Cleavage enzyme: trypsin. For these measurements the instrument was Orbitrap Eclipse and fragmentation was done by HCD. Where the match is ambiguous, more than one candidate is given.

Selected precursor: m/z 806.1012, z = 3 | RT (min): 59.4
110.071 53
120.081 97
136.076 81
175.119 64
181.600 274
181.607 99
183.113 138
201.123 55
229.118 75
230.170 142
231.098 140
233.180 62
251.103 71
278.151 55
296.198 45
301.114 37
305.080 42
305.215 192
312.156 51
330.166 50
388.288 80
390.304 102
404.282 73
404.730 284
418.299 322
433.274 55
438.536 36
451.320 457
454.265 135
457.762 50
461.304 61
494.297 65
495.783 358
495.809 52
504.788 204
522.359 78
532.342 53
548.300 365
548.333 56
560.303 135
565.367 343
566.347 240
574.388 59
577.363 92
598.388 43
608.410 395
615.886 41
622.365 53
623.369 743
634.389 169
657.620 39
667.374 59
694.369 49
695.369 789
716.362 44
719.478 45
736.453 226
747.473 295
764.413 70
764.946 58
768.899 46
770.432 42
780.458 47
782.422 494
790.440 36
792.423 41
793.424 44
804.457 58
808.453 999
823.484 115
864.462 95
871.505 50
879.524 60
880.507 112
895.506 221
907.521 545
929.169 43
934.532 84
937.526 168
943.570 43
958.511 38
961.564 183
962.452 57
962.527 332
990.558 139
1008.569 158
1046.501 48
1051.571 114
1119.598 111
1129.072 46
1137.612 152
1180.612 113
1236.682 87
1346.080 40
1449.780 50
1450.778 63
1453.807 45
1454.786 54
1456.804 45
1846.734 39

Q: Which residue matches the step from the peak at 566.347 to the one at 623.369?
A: It works out to 57.022, which fits glycine (G) (residue mass 57.021).

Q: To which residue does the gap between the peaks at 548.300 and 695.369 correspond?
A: That is a gap of 147.069, so it matches phenylalanine (F) (residue mass 147.068).

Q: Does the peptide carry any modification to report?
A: Yes, report a TMTpro tag on the N-terminus, formylation on S17 and a TMTpro tag on K18.

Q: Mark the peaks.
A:
imm. F: 120.081
int. VT-H2O: 183.113
int. VT: 201.123
int. EV: 229.118
int. TE: 231.098
int. ENG: 301.114
whole tag: 305.215
int. VTE-H2O: 312.156
int. VTE: 330.166
b(2): 433.274
y(1): 451.320
b(3): 548.300
y(2)-H2O: 548.333
y(2): 566.347
y(3): 623.369
a(4): 667.374
b(4): 695.369
y(4): 736.453
a(5): 780.458
b(5)-H2O: 790.440
b(5): 808.453
y(5): 823.484
a(6): 879.524
y(6): 880.507
b(6): 907.521
y(7): 937.526
b(7)-H2O: 990.558
b(7): 1008.569
y(8): 1051.571
b(8)-H2O: 1119.598
b(8): 1137.612
y(9): 1180.612
b(9): 1236.682

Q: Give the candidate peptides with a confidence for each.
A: [TMTpro]-GADFLVTEVENGGSLGS[Formyl]K[TMTpro] (confidence 90%)

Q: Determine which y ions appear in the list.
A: y1, y2, y3, y4, y5, y6, y7, y8 and y9.

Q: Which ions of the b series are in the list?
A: b2, b3, b4, b5, b6, b7, b8 and b9.

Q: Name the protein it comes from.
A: Pyruvate kinase PKM (Pkm, P52480), residues 189 to 206.